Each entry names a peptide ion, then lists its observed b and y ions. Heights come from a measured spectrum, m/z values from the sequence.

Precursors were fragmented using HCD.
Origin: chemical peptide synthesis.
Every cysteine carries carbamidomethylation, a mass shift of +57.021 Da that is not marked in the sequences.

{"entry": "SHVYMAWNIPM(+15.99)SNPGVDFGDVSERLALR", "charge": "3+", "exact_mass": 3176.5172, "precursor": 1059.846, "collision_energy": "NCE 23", "msms": [[175.1190, 7, "y1"], [225.0982, 60, "b2"], [324.1666, 71, "b3"], [472.2878, 14, "y8 2+"], [487.2299, 23, "b4"], [558.3120, 3, "y10 2+"], [618.2704, 26, "b5"], [628.4253, 2, "y5"], [631.8462, 18, "y11 2+"], [689.3076, 37, "b6"], [689.3597, 3, "y12 2+"], [815.9310, 13, "y15 2+"], [872.9525, 3, "y16 2+"], [875.3868, 16, "b7"], [943.5684, 5, "y8"], [989.4298, 17, "b8"], [1038.5126, 100, "y19 2+"], [1095.0546, 16, "y20 2+"], [1102.5139, 48, "b9"], [1152.0760, 28, "y21 2+"], [1245.1157, 23, "y22 2+"], [1262.6852, 9, "y11"], [1280.6343, 21, "y23 2+"], [1346.1545, 13, "y24 2+"], [1427.6862, 28, "y25 2+"], [1477.2203, 9, "y26 2+"]]}

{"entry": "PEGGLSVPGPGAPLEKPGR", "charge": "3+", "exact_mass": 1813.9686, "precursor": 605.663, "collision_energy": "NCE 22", "msms": [[175.1190, 2, "y1"], [227.1026, 17, "b2"], [229.1477, 3, "y4 2+"], [284.1241, 3, "b3"], [329.1932, 3, "y3"], [341.1456, 4, "b4"], [398.7374, 20, "y7 2+"], [434.2560, 2, "y8 2+"], [454.2296, 11, "b5"], [457.2881, 3, "y4"], [511.2931, 10, "y10 2+"], [539.8038, 3, "y11 2+"], [541.2617, 7, "b6"], [586.3307, 5, "y5"], [588.3302, 100, "y12 2+"], [637.8644, 10, "y13 2+"], [640.3301, 20, "b7"], [681.3804, 23, "y14 2+"], [737.3828, 12, "b8"], [766.4332, 4, "y16 2+"], [794.4043, 9, "b9"], [794.9439, 38, "y17 2+"], [796.4676, 18, "y7"], [859.4652, 7, "y18 2+"], [1019.5156, 5, "b12"], [1175.6531, 3, "y12"]]}

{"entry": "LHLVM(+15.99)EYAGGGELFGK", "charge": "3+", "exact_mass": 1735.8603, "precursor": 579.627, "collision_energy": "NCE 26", "msms": [[147.1128, 1, "y1"], [204.1343, 8, "y2"], [251.1503, 6, "b2"], [297.1683, 1, "y5 2+"], [305.6727, 6, "b5 2+"], [325.6790, 1, "y6 2+"], [351.2027, 13, "y3"], [354.1898, 3, "y7 2+"], [364.2343, 7, "b3"], [370.1940, 17, "b6 2+"], [382.7005, 5, "y8 2+"], [418.2191, 4, "y9 2+"], [451.7257, 11, "b7 2+"], [463.3027, 9, "b4"], [464.2867, 7, "y4"], [487.2442, 5, "b8 2+"], [499.7507, 2, "y10 2+"], [515.7549, 1, "b9 2+"], [544.2657, 1, "b10 2+"], [572.7764, 1, "b11 2+"], [593.3293, 3, "y5"], [610.3381, 12, "b5"], [637.2977, 1, "b12 2+"], [637.7897, 1, "y12 2+"], [650.3508, 10, "y6"], [693.8397, 1, "b13 2+"], [707.3723, 20, "y7"], [739.3807, 69, "b6"], [764.3937, 100, "y8"], [835.4308, 53, "y9"], [902.4440, 20, "b7"], [973.4811, 6, "b8"], [998.4942, 3, "y10"], [1030.5027, 1, "b9"], [1087.5240, 1, "b10"], [1127.5367, 1, "y11"], [1144.5455, 1, "b11"], [1273.5881, 1, "b12"], [1274.5721, 1, "y12"]]}

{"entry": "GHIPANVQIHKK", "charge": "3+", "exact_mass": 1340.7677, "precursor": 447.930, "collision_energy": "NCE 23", "msms": [[147.1128, 13, "y1"], [195.0876, 58, "b2"], [275.2078, 9, "y2"], [308.1717, 51, "b3"], [345.1901, 8, "b7 2+"], [376.7425, 5, "y6 2+"], [412.2667, 9, "y3"], [476.2616, 7, "b5"], [517.8089, 100, "y9 2+"], [525.3508, 9, "y4"], [534.2909, 7, "b10 2+"], [574.3510, 68, "y10 2+"], [590.3045, 19, "b6"], [598.3384, 6, "b11 2+"], [653.4093, 14, "y5"], [689.3729, 6, "b7"]]}

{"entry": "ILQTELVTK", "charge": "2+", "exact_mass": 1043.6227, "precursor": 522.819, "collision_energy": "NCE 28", "msms": [[147.1128, 3, "y1"], [227.1754, 31, "b2"], [248.1605, 10, "y2"], [347.2289, 7, "y3"], [355.2340, 7, "b3"], [409.7346, 9, "y7 2+"], [456.2816, 1, "b4"], [460.3130, 6, "y4"], [466.2766, 8, "y8 2+"], [585.3243, 1, "b5"], [589.3555, 8, "y5"], [690.4033, 51, "y6"], [698.4083, 1, "b6"], [818.4618, 100, "y7"], [931.5459, 31, "y8"]]}

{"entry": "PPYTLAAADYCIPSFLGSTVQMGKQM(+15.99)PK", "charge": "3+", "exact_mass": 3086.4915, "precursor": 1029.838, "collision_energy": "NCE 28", "msms": [[147.1128, 10, "y1"], [244.1656, 31, "y2"], [358.1761, 19, "b3"], [391.2010, 10, "y3"], [459.2238, 14, "b4"], [519.2595, 9, "y4"], [531.7754, 6, "y9 2+"], [572.3079, 28, "b5"], [582.2992, 13, "y10 2+"], [625.8152, 7, "y11 2+"], [643.3450, 38, "b6"], [704.3760, 31, "y6"], [710.8680, 9, "y13 2+"], [714.3821, 35, "b7"], [784.4022, 13, "y14 2+"], [785.4192, 45, "b8"], [835.4164, 27, "y7"], [876.4446, 81, "y16 2+"], [900.4462, 100, "b9"], [963.4750, 31, "y8"], [1062.5435, 26, "y9"], [1063.5095, 45, "b10"], [1094.5336, 6, "y19 2+"], [1163.5912, 13, "y10"], [1187.5657, 8, "y21 2+"], [1223.0842, 5, "y22 2+"], [1223.5402, 57, "b11"], [1250.6232, 13, "y11"], [1307.6447, 63, "y12"], [1336.6241, 77, "b12"], [1420.7286, 21, "y13"], [1567.7971, 6, "y14"], [1654.8291, 5, "y15"], [1751.8818, 35, "y16"]]}

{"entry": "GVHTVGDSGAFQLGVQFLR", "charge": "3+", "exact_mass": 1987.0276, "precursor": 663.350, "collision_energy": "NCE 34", "msms": [[157.0972, 7, "b2"], [175.1190, 32, "y1"], [288.2030, 7, "y2"], [294.1561, 6, "b3"], [395.2037, 7, "b4"], [435.2714, 9, "y3"], [441.2092, 9, "b10 2+"], [494.2722, 8, "b5"], [514.7434, 3, "b11 2+"], [551.2936, 4, "b6"], [563.3300, 27, "y4"], [635.3148, 4, "b13 2+"], [662.3984, 17, "y5"], [666.3206, 5, "b7"], [719.4199, 100, "y6"], [747.8886, 4, "y14 2+"], [810.3741, 12, "b9"], [832.5040, 45, "y7"], [881.4112, 47, "b10"], [916.4761, 10, "y17 2+"], [960.5625, 15, "y8"], [1028.4796, 10, "b11"]]}

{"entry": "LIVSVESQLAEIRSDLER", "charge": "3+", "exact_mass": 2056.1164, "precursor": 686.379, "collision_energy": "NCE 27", "msms": [[175.1190, 9, "y1"], [227.1754, 79, "b2"], [326.2438, 13, "b3"], [413.2758, 7, "b4"], [417.2456, 3, "y3"], [444.7485, 2, "y7 2+"], [509.2698, 4, "y8 2+"], [544.7884, 11, "y9 2+"], [665.3597, 9, "y11 2+"], [708.8757, 17, "y12 2+"], [773.3970, 44, "y13 2+"], [775.4057, 3, "y6"], [822.9312, 27, "y14 2+"], [866.4472, 68, "y15 2+"], [915.9814, 100, "y16 2+"], [972.5234, 6, "y17 2+"], [1088.5695, 3, "y9"]]}

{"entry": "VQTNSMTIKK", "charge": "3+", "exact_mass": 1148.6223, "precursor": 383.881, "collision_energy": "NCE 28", "msms": [[147.1128, 51, "y1"], [194.6496, 2, "y3 2+"], [228.1343, 54, "b2"], [245.1734, 10, "y4 2+"], [275.2078, 64, "y2"], [310.6936, 3, "y5 2+"], [329.1819, 8, "b3"], [354.2097, 8, "y6 2+"], [388.2918, 24, "y3"], [411.2311, 21, "y7 2+"], [461.7549, 78, "y8 2+"], [489.3395, 100, "y4"], [525.7842, 28, "y9 2+"], [530.2569, 27, "b5"], [620.3800, 32, "y5"], [707.4120, 64, "y6"], [821.4550, 27, "y7"], [922.5026, 8, "y8"]]}

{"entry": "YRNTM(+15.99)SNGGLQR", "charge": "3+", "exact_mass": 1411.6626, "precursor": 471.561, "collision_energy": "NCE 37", "msms": [[175.1190, 42, "y1"], [208.6344, 3, "y3 2+"], [217.6110, 1, "b3 2+"], [268.1348, 18, "b4 2+"], [303.1775, 42, "y2"], [320.1717, 14, "b2"], [341.6525, 3, "b5 2+"], [416.2616, 29, "y3"], [434.2146, 24, "b3"], [470.7007, 1, "b8 2+"], [473.2831, 32, "y4"], [490.2349, 2, "y9 2+"], [530.3045, 100, "y5"], [535.2623, 49, "b4"], [547.2564, 2, "y10 2+"], [644.3475, 25, "y6"], [682.2977, 14, "b5"], [731.3795, 32, "y7"], [769.3298, 4, "b6"]]}

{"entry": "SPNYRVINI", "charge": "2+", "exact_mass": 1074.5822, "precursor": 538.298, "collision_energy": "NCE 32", "msms": [[132.1019, 24, "y1"], [185.0921, 28, "b2"], [246.1448, 41, "y2"], [299.1350, 4, "b3"], [309.6534, 12, "b5 2+"], [359.1876, 14, "b6 2+"], [359.2289, 2, "y3"], [415.7296, 10, "b7 2+"], [462.1983, 3, "b4"], [472.7511, 10, "b8 2+"], [494.7823, 38, "y8 2+"], [614.3984, 23, "y5"], [618.2994, 26, "b5"], [717.3679, 43, "b6"], [777.4617, 49, "y6"], [830.4519, 60, "b7"], [891.5047, 100, "y7"], [944.4948, 40, "b8"], [988.5574, 10, "y8"]]}

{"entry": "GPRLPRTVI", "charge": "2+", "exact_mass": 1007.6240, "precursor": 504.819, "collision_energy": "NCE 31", "msms": [[132.1019, 23, "y1"], [155.0815, 11, "b2"], [231.1703, 13, "y2"], [311.1826, 26, "b3"], [339.2139, 53, "b6 2+"], [389.7378, 26, "b7 2+"], [424.2667, 14, "b4"], [439.2720, 41, "b8 2+"], [476.3085, 17, "y8 2+"], [488.3191, 6, "y4"], [585.3719, 100, "y5"], [698.4559, 71, "y6"]]}

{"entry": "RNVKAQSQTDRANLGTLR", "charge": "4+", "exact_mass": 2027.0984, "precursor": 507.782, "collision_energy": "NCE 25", "msms": [[175.1190, 1, "y1"], [249.6610, 1, "b4 2+"], [271.1513, 1, "b2"], [285.1795, 1, "b5 2+"], [349.2088, 1, "b6 2+"], [370.2197, 1, "b3"], [389.2507, 1, "y3"], [428.8971, 1, "b11 3+"], [446.2722, 1, "y4"], [450.7723, 1, "y8 2+"], [452.5761, 1, "b12 3+"], [456.7541, 1, "b8 2+"], [487.2586, 1, "y13 3+"], [490.5904, 1, "b13 3+"], [498.3147, 1, "b4"], [507.2780, 2, "b9 2+"], [508.2858, 100, "y9 2+"], [510.9376, 1, "y14 3+"], [528.2852, 1, "b14 3+"], [547.2923, 1, "b15 3+"], [553.6359, 1, "y15 3+"], [558.8096, 2, "y10 2+"], [564.7914, 1, "b10 2+"], [569.3518, 1, "b5"], [580.9749, 1, "b16 3+"], [618.6696, 1, "b17 3+"], [622.8389, 1, "y11 2+"], [624.6730, 1, "y17 3+"], [666.3549, 3, "y12 2+"], [697.4104, 1, "b6"], [730.3842, 1, "y13 2+"], [765.9028, 1, "y14 2+"]]}

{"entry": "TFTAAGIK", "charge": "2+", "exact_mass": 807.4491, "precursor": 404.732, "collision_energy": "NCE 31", "msms": [[147.1128, 28, "y1"], [230.1499, 1, "y5 2+"], [249.1234, 17, "b2"], [260.1969, 9, "y2"], [317.2183, 20, "y3"], [350.1711, 2, "b3"], [388.2554, 26, "y4"], [459.2926, 25, "y5"], [560.3402, 100, "y6"], [707.4086, 12, "y7"]]}